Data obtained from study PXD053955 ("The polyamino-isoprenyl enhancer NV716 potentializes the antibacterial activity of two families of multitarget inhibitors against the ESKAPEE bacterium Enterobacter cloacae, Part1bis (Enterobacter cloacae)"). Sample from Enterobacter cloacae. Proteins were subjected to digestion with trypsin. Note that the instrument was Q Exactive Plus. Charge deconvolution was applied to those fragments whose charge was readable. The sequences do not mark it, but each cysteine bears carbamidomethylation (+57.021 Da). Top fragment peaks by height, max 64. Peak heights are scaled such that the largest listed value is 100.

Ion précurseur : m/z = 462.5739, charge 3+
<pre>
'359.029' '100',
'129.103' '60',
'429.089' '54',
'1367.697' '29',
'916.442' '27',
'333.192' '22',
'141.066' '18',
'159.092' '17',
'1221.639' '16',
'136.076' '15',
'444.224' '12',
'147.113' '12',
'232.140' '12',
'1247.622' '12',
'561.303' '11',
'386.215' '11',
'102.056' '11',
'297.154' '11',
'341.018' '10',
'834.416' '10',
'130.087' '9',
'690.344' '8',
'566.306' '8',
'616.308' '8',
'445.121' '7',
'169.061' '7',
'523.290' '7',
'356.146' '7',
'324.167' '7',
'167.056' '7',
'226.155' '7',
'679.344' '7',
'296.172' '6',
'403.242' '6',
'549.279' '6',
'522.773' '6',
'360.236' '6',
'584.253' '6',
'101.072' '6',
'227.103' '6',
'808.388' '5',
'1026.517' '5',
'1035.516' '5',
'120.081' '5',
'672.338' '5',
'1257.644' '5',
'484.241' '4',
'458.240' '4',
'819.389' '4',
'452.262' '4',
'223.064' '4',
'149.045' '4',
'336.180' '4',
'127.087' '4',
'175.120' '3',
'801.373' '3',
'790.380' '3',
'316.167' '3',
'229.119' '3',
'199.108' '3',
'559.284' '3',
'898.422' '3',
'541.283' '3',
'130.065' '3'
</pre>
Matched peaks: [(147.113, "y(1)+"), (333.192, "y(2)+"), (561.303, "y(4)+"), (690.344, "y(5)+"), (819.389, "y(6)+"), (916.442, "y(7)+"), (522.773, "y(8)++"), (1257.644, "y(11)+"), (129.103, "y(1)-H2O+"), (130.087, "y(1)-NH3+"), (316.167, "y(2)-NH3+"), (444.224, "y(3)-H2O+"), (672.338, "y(5)-H2O+"), (801.373, "y(6)-H2O+"), (898.422, "y(7)-H2O+"), (1026.517, "y(8)-H2O+"), (169.061, "b(2)-NH3+"), (324.167, "b(4)-H2O+"), (452.262, "b(5)-H2O+"), (679.344, "b(7)-NH3+"), (808.388, "b(8)-NH3+"), (1035.516, "b(10)-H2O+"), (101.072, "a(1)+"), (356.146, "internal-PEE"), (484.241, "internal-KPEE"), (584.253, "internal-PEEVE"), (102.056, "Imm-E"), (159.092, "Imm-W")]
Top hit: QGGVKPEEVEWK
Conf.: 0.99
Other contenders: nothing close
PTMs: none | Formula: C62H96N16O20 | Precursor error: +0.9 ppm | Backbone bonds with an ion: 8 of 11 | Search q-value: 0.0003 | Precursor neutral mass: 1384.700 Da | Order not fixed by the main ion series: G2-V4, V9-E10